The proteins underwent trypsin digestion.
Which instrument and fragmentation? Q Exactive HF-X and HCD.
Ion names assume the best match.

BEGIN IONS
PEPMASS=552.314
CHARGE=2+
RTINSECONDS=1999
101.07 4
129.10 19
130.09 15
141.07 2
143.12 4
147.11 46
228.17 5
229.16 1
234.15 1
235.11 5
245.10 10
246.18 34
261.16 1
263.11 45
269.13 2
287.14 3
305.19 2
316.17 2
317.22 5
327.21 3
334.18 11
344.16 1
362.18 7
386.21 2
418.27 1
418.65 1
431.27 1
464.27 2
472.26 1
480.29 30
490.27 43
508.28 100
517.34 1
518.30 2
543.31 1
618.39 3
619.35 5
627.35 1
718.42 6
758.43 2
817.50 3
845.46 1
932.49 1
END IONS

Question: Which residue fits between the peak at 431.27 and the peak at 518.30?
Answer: The gap equals 87.03 and corresponds to serine (S), which has a residue mass of 87.03.

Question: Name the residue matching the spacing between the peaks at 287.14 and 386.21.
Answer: The step is 99.07; valine (V) has residue mass 99.07 and matches it.

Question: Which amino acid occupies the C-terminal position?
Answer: Lysine, K.

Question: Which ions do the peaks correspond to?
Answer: 147.11 is y1 +K | 261.16 is y3 +GG | 431.27 is y5 +GL | 518.30 is y6 +S | 619.35 is y7 +T | 718.42 is y8 +V | 817.50 is y9 +V | 287.14 is b3 +GTQ | 386.21 is b4 +V | 129.10 is y1-H2O | 130.09 is y1-NH3 | 464.27 is y10-H2O++ | 141.07 is b2-H2O | 269.13 is b3-H2O | 543.31 is precursor-H2O++ | 101.07 is immonium Q

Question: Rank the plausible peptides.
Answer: GTQVVTSGLGGK
How sure: 0.99